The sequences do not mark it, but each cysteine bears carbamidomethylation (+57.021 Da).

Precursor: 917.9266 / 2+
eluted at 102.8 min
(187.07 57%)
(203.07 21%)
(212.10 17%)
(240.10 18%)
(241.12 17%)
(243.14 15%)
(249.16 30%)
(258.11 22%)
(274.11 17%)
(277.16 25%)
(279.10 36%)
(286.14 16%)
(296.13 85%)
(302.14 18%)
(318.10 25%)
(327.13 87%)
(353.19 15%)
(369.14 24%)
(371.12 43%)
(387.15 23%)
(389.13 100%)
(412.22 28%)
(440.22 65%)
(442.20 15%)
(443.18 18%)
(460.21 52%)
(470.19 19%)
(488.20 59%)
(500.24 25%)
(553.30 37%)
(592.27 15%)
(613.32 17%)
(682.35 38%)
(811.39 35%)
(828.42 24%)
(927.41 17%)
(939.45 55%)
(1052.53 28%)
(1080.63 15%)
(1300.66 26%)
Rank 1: ADSDVPNDILEEQLYN
Confidence in the match: 90%
PTMs: none
Calculated monoisotopic mass: 1833.8269 Da
Precursor error: +6.4 ppm
Intensity explained: 64%
Backbone bonds with an ion: 6 of 15
Precursor neutral mass: 1833.839 Da
Peptide ends: one end was not made by the enzyme
Ions assigned: 296.13 (y2), 187.07 (b2), 274.11 (b3), 389.13 (b4), 488.20 (b5), 927.41 (b9), 279.10 (y2-NH3), 371.12 (b4-H2O), 470.19 (b5-H2O), 460.21 (a5), 302.14 (int(SDV)), 318.10 (int(DSD)), 327.13 (int(PND)), 369.14 (int(EEQ-H2O)), 387.15 (int(EEQ)), 440.22 (int(PNDI)), 500.24 (int(LEEQ)), 553.30 (int(PNDIL)), 682.35 (int(PNDILE))

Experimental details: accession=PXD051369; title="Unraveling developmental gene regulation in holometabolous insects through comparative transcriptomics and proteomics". The sample originates from Bombyx mori. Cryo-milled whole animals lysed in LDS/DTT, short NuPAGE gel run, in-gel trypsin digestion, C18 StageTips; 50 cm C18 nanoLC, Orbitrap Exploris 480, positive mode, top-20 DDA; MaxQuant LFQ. Sample details: material: whole animal; time: egg, freshly laid (white); stage: egg. The protease here was trypsin. Recorded with HCD fragmentation (instrument: Orbitrap Exploris 480).